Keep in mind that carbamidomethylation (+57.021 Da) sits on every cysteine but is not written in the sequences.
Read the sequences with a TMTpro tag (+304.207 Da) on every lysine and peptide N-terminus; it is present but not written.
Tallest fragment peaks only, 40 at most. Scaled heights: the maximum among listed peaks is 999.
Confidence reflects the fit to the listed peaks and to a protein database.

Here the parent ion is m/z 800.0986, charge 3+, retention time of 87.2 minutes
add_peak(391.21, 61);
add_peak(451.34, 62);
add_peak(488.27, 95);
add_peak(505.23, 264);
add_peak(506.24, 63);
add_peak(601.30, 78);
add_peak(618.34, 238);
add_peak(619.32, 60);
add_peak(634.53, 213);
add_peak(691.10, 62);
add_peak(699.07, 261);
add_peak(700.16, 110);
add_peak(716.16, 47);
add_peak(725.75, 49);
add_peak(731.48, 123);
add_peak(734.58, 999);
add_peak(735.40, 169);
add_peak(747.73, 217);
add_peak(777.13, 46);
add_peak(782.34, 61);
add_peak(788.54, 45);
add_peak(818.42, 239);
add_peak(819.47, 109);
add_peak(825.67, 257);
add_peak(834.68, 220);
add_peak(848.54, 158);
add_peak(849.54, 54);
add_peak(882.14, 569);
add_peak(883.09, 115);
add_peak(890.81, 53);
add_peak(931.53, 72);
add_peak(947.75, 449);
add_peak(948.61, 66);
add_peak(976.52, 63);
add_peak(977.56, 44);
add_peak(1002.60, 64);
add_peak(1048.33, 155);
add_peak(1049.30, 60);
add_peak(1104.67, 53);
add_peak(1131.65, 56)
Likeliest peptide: TESLIQQYEAISLLNSER [very high, 99%]
Modifications: only the fixed ones | Elemental formula: C98[13C]7H173N25[15N]2O36 | Precursor mass error: +1.2 ppm | Explained intensity: 81% | Bond coverage: 12 of 17 | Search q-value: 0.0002 | Protein's organism: Homo sapiens
Ions assigned: y3 = 391.21, y4 = 505.23, y5 = 618.34, y6 = 731.48, y7 = 818.42, y8 = 931.53, y9 = 1002.60, y10 = 1131.65, b5 = 848.54, b6 = 976.52, b7 = 1104.67, b8²⁺ = 634.53, b9²⁺ = 699.07, b10²⁺ = 734.58, b12²⁺ = 834.68, b14²⁺ = 947.75, b16²⁺ = 1048.33, y4-NH3 = 488.27, y5-NH3 = 601.30, b12-H2O²⁺ = 825.67, b13-H2O²⁺ = 882.14, y4 M+1 = 506.24, y5 M+1 = 619.32, y7 M+1 = 819.47, b5 M+1 = 849.54, b6 M+1 = 977.56

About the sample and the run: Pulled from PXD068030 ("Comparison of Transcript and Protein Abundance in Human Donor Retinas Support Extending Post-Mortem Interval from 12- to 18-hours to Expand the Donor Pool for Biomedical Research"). Source species: Homo sapiens. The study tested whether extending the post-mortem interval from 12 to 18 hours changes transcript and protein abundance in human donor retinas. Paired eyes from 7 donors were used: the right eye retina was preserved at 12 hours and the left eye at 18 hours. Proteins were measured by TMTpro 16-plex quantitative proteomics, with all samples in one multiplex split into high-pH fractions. Sample conditions: material: retina (macular punch inferior to fovea); mixed in multiplex: post-mortem interval 12 h and 18 h, 7 donors; fraction: high pH fraction 27% acetonitrile. Protease: trypsin. Instrument and fragmentation method: Orbitrap Eclipse, CID. Fragment m/z values are accurate only to about 0.5.